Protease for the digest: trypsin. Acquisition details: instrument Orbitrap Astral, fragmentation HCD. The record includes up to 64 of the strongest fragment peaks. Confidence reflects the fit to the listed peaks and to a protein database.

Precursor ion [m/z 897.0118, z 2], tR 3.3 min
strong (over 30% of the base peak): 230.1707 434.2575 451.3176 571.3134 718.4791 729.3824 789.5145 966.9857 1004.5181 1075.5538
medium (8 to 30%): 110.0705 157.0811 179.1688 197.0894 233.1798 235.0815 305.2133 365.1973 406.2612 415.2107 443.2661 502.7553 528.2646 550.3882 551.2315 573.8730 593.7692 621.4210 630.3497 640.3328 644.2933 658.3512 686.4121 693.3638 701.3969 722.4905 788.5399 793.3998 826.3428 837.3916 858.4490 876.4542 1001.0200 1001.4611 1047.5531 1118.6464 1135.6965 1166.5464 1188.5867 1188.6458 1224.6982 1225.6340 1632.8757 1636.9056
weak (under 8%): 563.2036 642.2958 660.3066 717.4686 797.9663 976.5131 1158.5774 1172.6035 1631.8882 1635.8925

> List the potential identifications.
- (+304.21)-EHSAFQAPAVK(+304.21): confident, 99%

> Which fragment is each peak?
451.3176: y1, 550.3882: y2, 621.4210: y3, 718.4791: y4, 789.5145: y5, 1135.6965: y8, 434.2575: b1, 571.3134: b2, 658.3512: b3, 729.3824: b4, 876.4542: b5, 1004.5181: b6, 502.7553: b6 2+, 1075.5538: b7, 1172.6035: b8, 1118.6464: y8-NH3, 640.3328: b3-H2O, 858.4490: b5-H2O, 1225.6340: b9-H2O, 406.2612: a1, 630.3497: a3, 976.5131: a6, 1047.5531: a7, 110.0705: imm H, 305.2133: whole tag

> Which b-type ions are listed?
b1, b2, b3, b4, b5, b6, b7 and b8.